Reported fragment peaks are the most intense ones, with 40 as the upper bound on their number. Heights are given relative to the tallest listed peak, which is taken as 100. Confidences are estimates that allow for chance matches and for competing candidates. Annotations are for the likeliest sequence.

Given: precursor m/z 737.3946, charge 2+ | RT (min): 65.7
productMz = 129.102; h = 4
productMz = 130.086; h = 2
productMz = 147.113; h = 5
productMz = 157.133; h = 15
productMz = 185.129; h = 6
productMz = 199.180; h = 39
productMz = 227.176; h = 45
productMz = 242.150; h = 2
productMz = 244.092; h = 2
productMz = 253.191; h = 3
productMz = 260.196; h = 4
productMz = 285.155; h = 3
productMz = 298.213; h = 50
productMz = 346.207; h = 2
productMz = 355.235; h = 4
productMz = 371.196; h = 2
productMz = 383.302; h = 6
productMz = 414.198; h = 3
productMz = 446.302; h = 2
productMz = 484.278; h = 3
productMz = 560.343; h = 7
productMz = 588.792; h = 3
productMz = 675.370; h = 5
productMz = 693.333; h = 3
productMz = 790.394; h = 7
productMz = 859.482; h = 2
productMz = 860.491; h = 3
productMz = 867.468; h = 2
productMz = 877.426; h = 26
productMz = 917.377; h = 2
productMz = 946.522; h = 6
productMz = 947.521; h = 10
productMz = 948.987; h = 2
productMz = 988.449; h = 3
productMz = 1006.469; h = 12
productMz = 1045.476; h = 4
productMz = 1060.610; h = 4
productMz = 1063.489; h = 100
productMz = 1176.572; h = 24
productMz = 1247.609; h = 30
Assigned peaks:
- y1, 147.11
- y2, 260.20
- y4, 446.30
- y5, 560.34
- y6, 675.37
- y7, 790.39
- y8, 877.43
- y9, 1006.47
- y10, 1063.49
- y11, 1176.57
- y11++, 588.79
- y12, 1247.61
- b2, 227.18
- b3, 298.21
- y1-H2O, 129.10
- y1-NH3, 130.09
- y9-H2O, 988.45
- y10-H2O, 1045.48
- a2, 199.18
- LA-CO internal, 157.13
- LA internal, 185.13
- AIG internal, 242.15
- LAIG internal, 355.24
Match: ILAIGESDDNSVIK, probability 99%
Elemental formula: C63H108N16O24
Calculated monoisotopic mass: 1472.7722 Da
Error: +1.6 ppm
Cleavages seen: 11 of 13
Protein's organism: Pisum sativum
Order taken from the database: S11-V12
Likely also present: LGNEISGLTLEQAK/2 at m/z 736.90, with b3 285.16, y3 346.21, b4 414.20, y8 859.48, y9 946.52

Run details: Species of origin: Lathyrus oleraceus. Sample conditions: material: chloroplast membrane fraction; extract: sucrose gradient membrane fraction, in-gel tryptic digest. Enzyme: trypsin. Which instrument? Orbitrap Eclipse.